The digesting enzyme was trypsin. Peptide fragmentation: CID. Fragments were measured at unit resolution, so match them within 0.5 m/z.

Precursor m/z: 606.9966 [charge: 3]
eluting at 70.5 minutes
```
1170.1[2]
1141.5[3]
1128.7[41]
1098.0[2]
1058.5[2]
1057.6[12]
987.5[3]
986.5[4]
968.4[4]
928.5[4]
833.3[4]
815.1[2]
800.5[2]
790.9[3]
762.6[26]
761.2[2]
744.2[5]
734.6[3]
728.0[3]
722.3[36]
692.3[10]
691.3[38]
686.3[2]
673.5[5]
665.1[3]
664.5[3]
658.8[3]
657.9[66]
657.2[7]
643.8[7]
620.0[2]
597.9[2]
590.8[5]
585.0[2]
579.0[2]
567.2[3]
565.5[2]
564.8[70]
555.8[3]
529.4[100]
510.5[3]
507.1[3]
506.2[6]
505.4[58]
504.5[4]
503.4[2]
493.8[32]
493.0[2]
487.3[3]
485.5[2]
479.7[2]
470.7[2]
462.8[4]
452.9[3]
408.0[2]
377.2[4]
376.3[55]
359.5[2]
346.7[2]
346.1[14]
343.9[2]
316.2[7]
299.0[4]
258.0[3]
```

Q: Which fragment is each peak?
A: 376.3 y1; 505.4 y2; 691.3 y3; 346.1 y3 2+; 762.6 y4; 510.5 y6 2+; 567.2 y7 2+; 800.5 b5; 986.5 b6; 493.8 b6 2+; 1057.6 b7; 529.4 b7 2+; 1128.7 b8; 564.8 b8 2+; 657.9 b9 2+; 722.3 b10 2+; 487.3 y2-H2O; 673.5 y3-H2O; 377.2 y1 iso1; 506.2 y2 iso1; 692.3 y3 iso1; 1058.5 b7 iso1

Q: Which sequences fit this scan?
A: [+229.1629]-VEEVNWAAWEK[+229.1629]
How sure: 0.99